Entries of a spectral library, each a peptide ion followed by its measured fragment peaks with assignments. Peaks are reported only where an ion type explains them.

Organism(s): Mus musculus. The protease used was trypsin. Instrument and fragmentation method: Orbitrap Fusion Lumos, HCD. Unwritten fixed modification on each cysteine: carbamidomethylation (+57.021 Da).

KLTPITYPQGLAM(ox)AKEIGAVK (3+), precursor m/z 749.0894
	185.127(224) internal LA
	224.174(141) b2-H2O+
	226.117(158) internal PQ
	242.185(305) b2+
	246.180(161) y2+
	294.180(254) internal LTP-H2O
	312.190(393) internal LTP
	343.232(578) b3+
	374.238(177) y4+
	475.253(210) internal PITY
	487.321(198) y5+
	616.363(207) y6+
	682.895(350) y14-CH4SO++
	714.894(1000) y14++
	727.756(219) p-CH4SO+++
	743.417(188) p-NH3+++
	744.457(177) y7+
	796.424(305) y15++
	815.492(209) y8+
	817.478(496) b7+
	846.949(312) y16++
	898.530(239) y9-CH4SO+
	920.017(417) y18-CH4SO++
	952.016(781) y18++
	962.528(205) y9+
	969.566(270) y10-CH4SO+
	1002.540(207) y19++
	1003.041(282) y19++ isotope
	1033.565(362) y10+
	1099.608(316) b10+
	1139.671(192) y12-CH4SO+
	1203.669(238) y12+
	1364.781(469) y14-CH4SO+
	1428.780(822) y14+
Assignment confidence: 0.99

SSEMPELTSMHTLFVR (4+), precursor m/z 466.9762
	157.060(109) b2-H2O+
	175.070(91) b2+
	175.118(159) y1+
	189.086(99) internal TS
	199.107(138) internal PE-CO
	215.138(70) internal LT
	217.081(99) internal SE
	227.101(293) internal PE
	269.105(91) internal MH
	274.186(77) y2+
	286.102(526) b3-H2O+
	304.112(508) b3+
	377.720(372) y6-H2O++
	386.725(419) y6++
	421.253(241) y3+
	435.152(180) b4+
	443.239(98) y7-H2O++
	452.245(117) y7++
	486.755(126) y8-H2O++
	495.760(229) y8++
	532.204(90) b5+
	534.337(357) y4+
	537.279(170) y9-H2O++
	546.284(321) y9++
	593.821(92) y10-H2O++
	602.825(100) y10++
	635.384(1000) y5+
	658.340(104) y11-H2O++
	661.245(71) b6+
	706.867(105) y12-H2O++
	754.431(134) y6-H2O+
	772.441(636) y6+
	903.480(197) y7+
	990.511(222) y8+
	1091.558(107) y9+
Assignment confidence: 0.99

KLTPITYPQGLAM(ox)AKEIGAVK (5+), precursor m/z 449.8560
	185.127(233) internal LA
	198.123(242) internal PQ-CO
	226.117(666) internal PQ
	242.185(265) b2+
	246.180(480) y2+
	283.138(326) internal PQG
	325.222(259) b3-H2O+
	343.232(956) b3+
	374.238(482) y4+
	422.274(364) b4-H2O+
	440.285(950) b4+
	476.931(790) y14+++
	481.767(303) y9++
	485.287(350) y10-CH4SO++
	487.321(282) y5+
	517.286(723) y10++
	553.367(301) b5+
	570.339(427) y12-CH4SO++
	598.353(287) y6-H2O+
	602.339(1000) y12++
	616.363(441) y6+
	636.404(439) b6-H2O+
	654.415(382) b6+
	682.894(308) y14-CH4SO++
	714.893(586) y14++
	744.457(370) y7+
	815.492(471) y8+
	817.480(348) b7+
	898.528(256) y9-CH4SO+
	1033.568(275) y10+
Assignment confidence: 0.99